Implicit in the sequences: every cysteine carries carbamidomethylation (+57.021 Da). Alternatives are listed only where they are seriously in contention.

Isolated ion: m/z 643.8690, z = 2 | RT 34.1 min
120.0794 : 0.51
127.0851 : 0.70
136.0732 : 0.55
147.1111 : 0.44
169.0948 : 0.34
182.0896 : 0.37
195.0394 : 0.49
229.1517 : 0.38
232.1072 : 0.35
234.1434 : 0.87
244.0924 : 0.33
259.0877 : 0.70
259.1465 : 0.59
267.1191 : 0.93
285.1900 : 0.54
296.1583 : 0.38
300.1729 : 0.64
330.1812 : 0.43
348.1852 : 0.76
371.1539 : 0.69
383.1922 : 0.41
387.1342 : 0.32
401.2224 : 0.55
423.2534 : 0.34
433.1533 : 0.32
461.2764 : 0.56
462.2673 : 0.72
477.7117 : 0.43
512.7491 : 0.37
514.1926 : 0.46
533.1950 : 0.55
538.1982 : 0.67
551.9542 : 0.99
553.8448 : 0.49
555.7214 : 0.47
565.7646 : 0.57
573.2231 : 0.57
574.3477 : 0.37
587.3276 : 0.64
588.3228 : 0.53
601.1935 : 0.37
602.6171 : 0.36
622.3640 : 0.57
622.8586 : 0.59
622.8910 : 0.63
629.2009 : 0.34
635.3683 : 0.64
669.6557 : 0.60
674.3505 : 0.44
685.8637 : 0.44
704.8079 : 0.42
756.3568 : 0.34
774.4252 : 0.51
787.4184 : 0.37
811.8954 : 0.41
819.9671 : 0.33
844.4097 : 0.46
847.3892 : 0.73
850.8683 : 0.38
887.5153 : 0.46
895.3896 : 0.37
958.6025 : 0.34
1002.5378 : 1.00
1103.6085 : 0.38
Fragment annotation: 147.1111 (y1), 234.1434 (y2), 285.1900 (b2), 330.1812 (y3-H2O), 348.1852 (y3), 383.1922 (b3-NH3), 461.2764 (y4), 574.3477 (y5), 587.3276 (y10++), 774.4252 (y7), 887.5153 (y8), 1002.5378 (y9)
Proposed peptide: LK(+43.01)DLEALLNSK (90%)
Elemental formula: C56H99N15O19
Intensity explained: 21%
Bond coverage: 9 of 10
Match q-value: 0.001
Protein: Prelamin-A/C (LMNA, P02545)
Protein positions: 134-144
Species: Homo sapiens
Measured neutral mass: 1285.723 Da
Order taken from the database: E5-A6

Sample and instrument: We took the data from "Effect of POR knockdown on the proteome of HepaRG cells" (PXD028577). The analysed material came from Homo sapiens. Experimental condition: strain: HepaRG; material: differentiated HepaRG cells. The enzyme used for digestion was trypsin. The spectra were recorded on 6550 iFunnel Q-TOF LC/MS.